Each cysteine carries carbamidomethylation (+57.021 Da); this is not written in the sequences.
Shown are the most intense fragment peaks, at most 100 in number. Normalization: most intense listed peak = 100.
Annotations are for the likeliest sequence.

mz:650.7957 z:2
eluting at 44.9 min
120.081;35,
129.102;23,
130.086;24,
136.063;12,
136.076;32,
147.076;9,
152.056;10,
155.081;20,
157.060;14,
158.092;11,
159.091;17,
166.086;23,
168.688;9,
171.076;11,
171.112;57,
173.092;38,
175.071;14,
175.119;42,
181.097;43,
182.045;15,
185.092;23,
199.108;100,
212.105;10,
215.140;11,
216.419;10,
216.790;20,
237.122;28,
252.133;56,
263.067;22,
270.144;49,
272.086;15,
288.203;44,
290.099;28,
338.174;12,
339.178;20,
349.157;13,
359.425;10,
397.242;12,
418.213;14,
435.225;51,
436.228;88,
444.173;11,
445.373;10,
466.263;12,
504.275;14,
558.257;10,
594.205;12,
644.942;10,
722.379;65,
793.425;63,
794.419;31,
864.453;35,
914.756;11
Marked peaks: y1 +R 175.119, y2 +L 288.203, y4 +SE 504.275, y6 +AF 722.379, y7 +A 793.425, y8 +A 864.453, b2 +SS 175.071, b3 +D 290.099, y1-NH3 158.092, b2-H2O 157.060, b3-H2O 272.086, b5-CH4SO 444.173, a2 147.076, immonium F 120.081
Match: SSDM(+15.99)AAAFSELR - almost certain
Chemical formula: C53H85N15O21S
Calculated monoisotopic mass: 1299.5765 Da
Error: +0.3 ppm
Explained intensity: 29%
Bonds covered: 8 of 11
Stretches of unproven order: A7-F8, S9-E10

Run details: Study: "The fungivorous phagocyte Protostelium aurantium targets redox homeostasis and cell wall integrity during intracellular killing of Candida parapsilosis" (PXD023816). Organisms in this study: Lodderomyces parapsilosis and Planoprotostelium fungivorum. The digestion used trypsin. Spectrometer: Q Exactive HF.